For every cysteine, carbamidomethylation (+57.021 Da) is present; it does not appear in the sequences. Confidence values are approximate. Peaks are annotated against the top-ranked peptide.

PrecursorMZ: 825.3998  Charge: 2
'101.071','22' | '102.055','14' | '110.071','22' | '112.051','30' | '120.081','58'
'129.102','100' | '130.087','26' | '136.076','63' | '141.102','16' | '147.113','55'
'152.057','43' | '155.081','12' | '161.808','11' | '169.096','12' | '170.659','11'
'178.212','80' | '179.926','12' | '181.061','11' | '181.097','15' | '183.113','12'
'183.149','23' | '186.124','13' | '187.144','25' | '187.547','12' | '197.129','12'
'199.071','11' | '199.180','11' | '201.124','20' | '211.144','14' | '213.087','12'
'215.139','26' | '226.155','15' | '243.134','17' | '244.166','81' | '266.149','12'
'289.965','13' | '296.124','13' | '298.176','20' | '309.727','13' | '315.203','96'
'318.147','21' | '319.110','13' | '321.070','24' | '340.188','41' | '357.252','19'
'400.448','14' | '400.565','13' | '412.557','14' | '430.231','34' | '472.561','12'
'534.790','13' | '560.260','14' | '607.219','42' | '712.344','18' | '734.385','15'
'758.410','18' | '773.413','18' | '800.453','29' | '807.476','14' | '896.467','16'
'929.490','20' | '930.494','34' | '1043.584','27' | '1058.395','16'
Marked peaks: none made
Shortlist: not identified
Precursor neutral mass: 1648.785 Da

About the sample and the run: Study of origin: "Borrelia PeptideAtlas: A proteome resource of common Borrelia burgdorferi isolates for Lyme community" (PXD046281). Origin (species): Borreliella burgdorferi. Recorded for this sample: run type: fraction series; strain: B31-5A4; extract: total proteome, high pH reversed-phase fractionation; fraction: fraction 1.